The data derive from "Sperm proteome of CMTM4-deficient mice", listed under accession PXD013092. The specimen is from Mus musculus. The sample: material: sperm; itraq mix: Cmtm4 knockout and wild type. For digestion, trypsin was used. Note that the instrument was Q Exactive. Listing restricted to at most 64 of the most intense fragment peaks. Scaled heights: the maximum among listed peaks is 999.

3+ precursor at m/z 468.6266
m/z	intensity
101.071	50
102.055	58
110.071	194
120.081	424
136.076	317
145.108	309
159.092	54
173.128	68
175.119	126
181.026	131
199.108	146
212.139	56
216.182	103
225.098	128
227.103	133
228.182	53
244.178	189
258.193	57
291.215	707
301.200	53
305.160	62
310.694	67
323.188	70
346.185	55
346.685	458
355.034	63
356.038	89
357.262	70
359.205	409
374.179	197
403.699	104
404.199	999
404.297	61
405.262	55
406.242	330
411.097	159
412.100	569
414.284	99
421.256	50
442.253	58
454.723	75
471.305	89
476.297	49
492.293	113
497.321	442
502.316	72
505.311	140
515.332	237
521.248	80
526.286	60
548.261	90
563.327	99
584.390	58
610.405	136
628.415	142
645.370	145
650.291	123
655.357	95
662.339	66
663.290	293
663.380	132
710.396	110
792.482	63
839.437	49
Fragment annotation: 291.215 y1 +K[iTRAQ4plex], 406.242 y2 +D, 505.311 y3 +V, 663.380 y5 +GT, 244.178 b1 +[iTRAQ4plex]-V, 357.262 b2 +I, 414.284 b3 +G, 515.332 b4 +T, 628.415 b5 +L, 645.370 y5-H2O, 323.188 y5-H2O^2, 497.321 b4-H2O, 610.405 b5-H2O, 216.182 a1, 145.108 whole tag
Putative peptide: [iTRAQ4plex]-VIGTLLGTVDK[iTRAQ4plex]
Chance of being right: 0.99
Modifications: an iTRAQ 4-plex tag on the N-terminus and an iTRAQ 4-plex tag on K11; Formula: C58[13C]6H114N14[15N]2O18; Calculated monoisotopic mass: 1402.8639 Da; Mass error: -4.2 ppm; Intensity explained: 31%; Bond coverage: 9 of 10; Protein match: Eukaryotic translation initiation factor 3 subunit F (Eif3f, Q9DCH4); Position in protein: 120-130; Neutral mass: 1402.858 Da; Residues the ladder does not order: G7-T8